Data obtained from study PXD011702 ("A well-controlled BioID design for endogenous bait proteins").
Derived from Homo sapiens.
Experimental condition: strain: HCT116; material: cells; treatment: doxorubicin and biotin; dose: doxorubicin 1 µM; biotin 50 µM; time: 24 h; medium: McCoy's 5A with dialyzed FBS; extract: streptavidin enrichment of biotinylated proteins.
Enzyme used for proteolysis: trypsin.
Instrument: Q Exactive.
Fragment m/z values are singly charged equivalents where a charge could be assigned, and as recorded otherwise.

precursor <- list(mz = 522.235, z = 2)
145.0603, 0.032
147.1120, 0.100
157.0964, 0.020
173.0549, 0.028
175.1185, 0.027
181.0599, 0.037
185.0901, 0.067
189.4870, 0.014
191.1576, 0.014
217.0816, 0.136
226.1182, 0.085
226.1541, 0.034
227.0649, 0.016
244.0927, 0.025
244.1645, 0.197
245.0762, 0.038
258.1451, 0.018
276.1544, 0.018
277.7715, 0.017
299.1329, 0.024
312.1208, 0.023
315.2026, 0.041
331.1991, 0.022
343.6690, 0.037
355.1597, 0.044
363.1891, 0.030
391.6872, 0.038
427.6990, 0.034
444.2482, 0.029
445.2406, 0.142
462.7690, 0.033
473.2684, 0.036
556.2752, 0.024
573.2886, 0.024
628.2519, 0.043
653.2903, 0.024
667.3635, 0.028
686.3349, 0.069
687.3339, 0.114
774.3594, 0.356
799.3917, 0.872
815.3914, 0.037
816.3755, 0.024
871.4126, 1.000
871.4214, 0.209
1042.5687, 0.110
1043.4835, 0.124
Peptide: GDPSNEEAPK (confidence 99%)
Formula: C42H66N12O19 | Cleavages seen: 8 of 9 | Protein's organism: Homo sapiens | Order taken from the database: G1-D2
Peak assignments: a2 (145.0603) | y1 (147.1120) | internal PS-CO (157.0964) | b2 (173.0549) | internal PS (185.0901) | y2-H2O (226.1541) | internal NE (244.0927) | y2 (244.1645) | internal PSN (299.1329) | y3 (315.2026) | y8-NH3^2+ (427.6990) | y4 (444.2482) | y5 (573.2886) | internal PSNEEA (628.2519) | y6 (687.3339) | y7 (774.3594) | y8 (871.4126)